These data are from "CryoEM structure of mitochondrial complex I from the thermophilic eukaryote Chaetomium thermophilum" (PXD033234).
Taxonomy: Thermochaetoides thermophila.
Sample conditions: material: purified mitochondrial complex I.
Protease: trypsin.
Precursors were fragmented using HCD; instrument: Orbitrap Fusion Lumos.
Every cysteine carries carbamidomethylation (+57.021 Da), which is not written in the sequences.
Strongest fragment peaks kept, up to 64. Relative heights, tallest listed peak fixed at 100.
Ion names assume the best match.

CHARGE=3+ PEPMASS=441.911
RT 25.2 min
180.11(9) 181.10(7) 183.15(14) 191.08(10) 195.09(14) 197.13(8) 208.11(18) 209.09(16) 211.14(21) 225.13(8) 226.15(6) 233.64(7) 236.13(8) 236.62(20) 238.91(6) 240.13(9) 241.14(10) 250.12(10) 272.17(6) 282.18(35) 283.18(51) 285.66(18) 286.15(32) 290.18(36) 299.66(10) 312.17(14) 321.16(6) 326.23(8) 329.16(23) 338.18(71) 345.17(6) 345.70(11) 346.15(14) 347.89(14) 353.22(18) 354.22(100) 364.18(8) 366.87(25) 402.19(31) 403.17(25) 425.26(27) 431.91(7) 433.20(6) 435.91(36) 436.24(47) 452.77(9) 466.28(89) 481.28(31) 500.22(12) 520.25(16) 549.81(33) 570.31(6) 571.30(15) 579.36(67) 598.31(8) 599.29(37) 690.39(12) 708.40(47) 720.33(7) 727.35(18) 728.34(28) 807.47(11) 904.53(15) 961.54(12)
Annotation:
mz,ion
195.09,int(HG)
197.13,int(PV)
208.11,b2-H2O+
209.09,b2-NH3+
225.13,y3-NH3++
233.64,y3++
250.12,b5-H2O++
290.18,y4++
299.66,b6-H2O++
321.16,y2-NH3+
338.18,y2+
345.17,b3-H2O+
345.70,y5-H2O++
346.15,b3-NH3+
364.18,b7-H2O++
366.87,y9+++
402.19,b4-H2O+
403.17,b4-NH3+
435.91,precursor-H2O+++
436.24,precursor-NH3+++
452.77,y7++
466.28,y3+
481.28,y8++
500.22,b5-NH3+
549.81,y9++
579.36,y4+
598.31,b6-H2O+
599.29,b6-NH3+
690.39,y5-H2O+
708.40,y5+
727.35,b7-H2O+
728.34,b7-NH3+
807.47,y6+
904.53,y7+
961.54,y8+
Match: QPHGPVELKYR (99%)
Elemental formula: C60H94N18O16 | Monoisotopic mass: 1322.7095 Da | Matched intensity: 62% | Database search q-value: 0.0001 | Protein: Succinate dehydrogenase [ubiquinone] flavoprotein subunit, mitochondrial (CTHT_0057970, G0SCP6) | Protein positions: 617-627 | Taxon: Chaetomium thermophilum | Observed mass: 1322.711 Da | Residues whose order the peaks leave open: Q1-P2, Y10-R11